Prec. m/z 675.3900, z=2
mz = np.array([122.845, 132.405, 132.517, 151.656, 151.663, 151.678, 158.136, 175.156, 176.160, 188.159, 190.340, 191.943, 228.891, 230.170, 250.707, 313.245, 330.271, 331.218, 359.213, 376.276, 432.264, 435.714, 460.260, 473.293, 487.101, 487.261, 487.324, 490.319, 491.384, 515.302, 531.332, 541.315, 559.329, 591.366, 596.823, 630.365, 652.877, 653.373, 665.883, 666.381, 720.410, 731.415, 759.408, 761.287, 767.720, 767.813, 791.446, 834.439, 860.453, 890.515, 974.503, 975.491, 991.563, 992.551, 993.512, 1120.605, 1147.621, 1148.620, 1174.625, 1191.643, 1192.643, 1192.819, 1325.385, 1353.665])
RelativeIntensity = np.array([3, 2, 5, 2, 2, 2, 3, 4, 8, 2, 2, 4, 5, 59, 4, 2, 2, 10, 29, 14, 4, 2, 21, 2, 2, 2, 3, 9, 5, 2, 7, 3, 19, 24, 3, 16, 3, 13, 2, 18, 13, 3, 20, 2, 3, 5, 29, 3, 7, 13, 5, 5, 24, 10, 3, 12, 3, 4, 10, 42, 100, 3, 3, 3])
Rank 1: [TMT6plex]-ETVAETNK[TMT6plex] (0.99)
Chemical formula: C52[13C]8H102N12[15N]2O20; Calculated monoisotopic mass: 1348.7604 Da; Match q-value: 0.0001; Measured neutral mass: 1348.765 Da; Order not fixed by the main ion series: none
Peak assignments: 230.170 -> cleaved tag, 331.218 -> a1+, 359.213 -> b1+, 376.276 -> y1+, 432.264 -> a2+, 460.260 -> b2+, 473.293 -> y2-NH3+, 490.319 -> y2+, 531.332 -> a3+, 541.315 -> b3-H2O+, 559.329 -> b3+, 591.366 -> y3+, 630.365 -> b4+, 666.381 -> precursor-H2O++, 720.410 -> y4+, 731.415 -> a5+, 759.408 -> b5+, 791.446 -> y5+, 860.453 -> b6+, 890.515 -> y6+, 974.503 -> b7+, 991.563 -> y7+

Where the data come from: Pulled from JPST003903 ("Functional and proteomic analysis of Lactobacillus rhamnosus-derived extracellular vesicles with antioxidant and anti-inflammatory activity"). The sample analysed here came from Lacticaseibacillus rhamnosus. Experimental condition: strain: BS-Pro-8 (KCTC 15876BP); material: bacterial vesicles (extracellular vesicles and cell-derived vesicles, pooled); method: TMT 6-plex, nano-LC C18, Orbitrap Exploris 480; tmt channels: extracellular vesicles and cell-derived vesicles. Proteins were subjected to digestion with trypsin. MS2 fragmentation method: HCD.